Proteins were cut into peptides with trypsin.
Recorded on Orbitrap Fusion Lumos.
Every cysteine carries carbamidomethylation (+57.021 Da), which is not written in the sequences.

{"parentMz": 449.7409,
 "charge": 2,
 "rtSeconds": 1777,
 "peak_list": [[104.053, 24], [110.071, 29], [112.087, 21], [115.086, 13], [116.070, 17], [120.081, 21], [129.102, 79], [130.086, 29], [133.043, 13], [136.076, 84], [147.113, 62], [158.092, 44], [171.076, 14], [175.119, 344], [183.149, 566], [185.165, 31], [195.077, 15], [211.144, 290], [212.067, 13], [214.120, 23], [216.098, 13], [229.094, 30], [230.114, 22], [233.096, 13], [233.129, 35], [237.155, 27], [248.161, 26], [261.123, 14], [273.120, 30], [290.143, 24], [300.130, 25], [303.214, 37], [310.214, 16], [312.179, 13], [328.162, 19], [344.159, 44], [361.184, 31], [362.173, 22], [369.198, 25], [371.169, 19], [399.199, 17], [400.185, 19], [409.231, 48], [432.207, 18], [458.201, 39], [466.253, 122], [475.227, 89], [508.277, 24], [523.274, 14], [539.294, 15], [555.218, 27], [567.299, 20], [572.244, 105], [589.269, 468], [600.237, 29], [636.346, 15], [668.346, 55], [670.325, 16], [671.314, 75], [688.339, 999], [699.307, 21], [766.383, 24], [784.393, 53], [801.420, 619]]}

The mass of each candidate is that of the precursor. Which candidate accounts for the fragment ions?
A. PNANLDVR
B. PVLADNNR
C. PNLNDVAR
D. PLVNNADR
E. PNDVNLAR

Answer: D
Looking at matched b and y ions, we get 2 for A, 4 for B, 2 for C, 9 for D and 2 for E.

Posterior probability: 0.99
Peak assignments: 175.119 y_1+; 290.143 y_2+; 361.184 y_3+; 475.227 y_4+; 589.269 y_5+; 688.339 y_6+; 801.420 y_7+; 211.144 b_2+; 310.214 b_3+; 158.092 y_1-NH3+; 273.120 y_2-NH3+; 344.159 y_3-NH3+; 458.201 y_4-NH3+; 572.244 y_5-NH3+; 670.325 y_6-H2O+; 671.314 y_6-NH3+; 784.393 y_7-NH3+; 183.149 a_2+; 214.120 int. VN; 229.094 int. NN; 300.130 int. NNA; 328.162 int. VNN; 399.199 int. VNNA; 112.087 immonium R-NH3